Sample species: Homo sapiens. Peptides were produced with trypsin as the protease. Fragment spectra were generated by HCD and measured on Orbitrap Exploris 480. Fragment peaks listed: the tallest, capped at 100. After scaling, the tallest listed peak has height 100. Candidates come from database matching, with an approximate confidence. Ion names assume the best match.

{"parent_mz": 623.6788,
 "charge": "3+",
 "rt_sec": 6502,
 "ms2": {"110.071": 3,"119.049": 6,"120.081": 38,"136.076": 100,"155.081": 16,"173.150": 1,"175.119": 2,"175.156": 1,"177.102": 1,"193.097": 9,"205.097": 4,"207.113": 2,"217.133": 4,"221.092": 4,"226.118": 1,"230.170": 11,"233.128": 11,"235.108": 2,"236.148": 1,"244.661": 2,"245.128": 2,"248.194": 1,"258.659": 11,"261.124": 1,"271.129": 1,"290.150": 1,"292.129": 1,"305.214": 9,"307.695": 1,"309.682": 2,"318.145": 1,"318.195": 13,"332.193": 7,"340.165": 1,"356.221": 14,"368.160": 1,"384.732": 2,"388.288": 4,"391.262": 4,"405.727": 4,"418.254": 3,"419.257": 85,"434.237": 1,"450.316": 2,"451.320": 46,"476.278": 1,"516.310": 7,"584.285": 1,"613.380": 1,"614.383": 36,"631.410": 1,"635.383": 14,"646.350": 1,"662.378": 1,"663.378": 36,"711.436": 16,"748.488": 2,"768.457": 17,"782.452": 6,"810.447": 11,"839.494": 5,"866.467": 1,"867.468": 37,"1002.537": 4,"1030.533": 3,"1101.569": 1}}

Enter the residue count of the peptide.
Number of residues: 11.

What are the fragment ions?
- imm(F), 120.081
- imm(Y), 136.076
- internal GP, 155.081
- internal FG-CO, 177.102
- internal GY-CO, 193.097
- internal FG, 205.097
- internal YA-CO, 207.113
- internal PF-CO, 217.133
- internal GY, 221.092
- internal AGP, 226.118
- internal PY-CO, 233.128
- internal YA, 235.108
- internal PF, 245.128
- internal PY, 261.124
- internal GYA, 292.129
- cleaved tag, 305.214
- y2++, 307.695
- internal GPY, 318.145
- y3++, 356.221
- internal FGY, 368.160
- y4++, 384.732
- a1, 391.262
- b1, 419.257
- y1, 451.320
- b2, 516.310
- y2, 614.383
- a3, 635.383
- b3-NH3, 646.350
- b3, 663.378
- y3, 711.436
- y4, 768.457
- a4, 782.452
- b4, 810.447
- y5, 839.494
- b5, 867.468
- a6, 1002.537
- b6, 1030.533
- b7, 1101.569

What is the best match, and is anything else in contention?
[+304.2071]-NPFFGYAGPYK[+304.2071] [almost certain, 99%]

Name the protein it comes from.
Long-chain fatty acid transport protein 6 (SLC27A6, Q9Y2P4), residues 432 to 442.

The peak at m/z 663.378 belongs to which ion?
m/z 663.378: b3, the first 3 residues (NPF), charge 1+.

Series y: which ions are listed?
y1, y2, y3, y4 and y5.